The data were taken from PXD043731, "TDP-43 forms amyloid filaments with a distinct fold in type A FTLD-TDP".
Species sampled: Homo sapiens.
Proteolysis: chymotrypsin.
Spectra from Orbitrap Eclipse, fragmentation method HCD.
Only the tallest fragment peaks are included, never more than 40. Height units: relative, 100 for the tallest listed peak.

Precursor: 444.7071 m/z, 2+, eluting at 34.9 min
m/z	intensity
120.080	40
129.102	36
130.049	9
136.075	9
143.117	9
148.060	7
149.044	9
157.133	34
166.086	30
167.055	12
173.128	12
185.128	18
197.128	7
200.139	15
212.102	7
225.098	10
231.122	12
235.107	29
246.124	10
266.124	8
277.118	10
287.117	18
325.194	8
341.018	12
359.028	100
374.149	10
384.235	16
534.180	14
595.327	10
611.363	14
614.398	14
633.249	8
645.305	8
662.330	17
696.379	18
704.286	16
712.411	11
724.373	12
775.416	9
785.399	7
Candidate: ALAVC(+57.02)SHM (prob. 0.99)
Mass error: +0.3 ppm; Backbone bonds with an ion: 5 of 7; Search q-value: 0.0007; Protein: Alanine--tRNA ligase, mitochondrial (AARS2, Q5JTZ9); Position in protein: 943-950; Species: Homo sapiens; Observed mass: 887.400 Da; Specificity: one end was not made by the enzyme; Order not fixed by the main ion series: A1-L2, H7-M8
Ion assignments: a2 at 157.133, b2 at 185.128, y2 at 287.117, y3 at 374.149, y4 at 534.180, y5 at 633.249, y6 at 704.286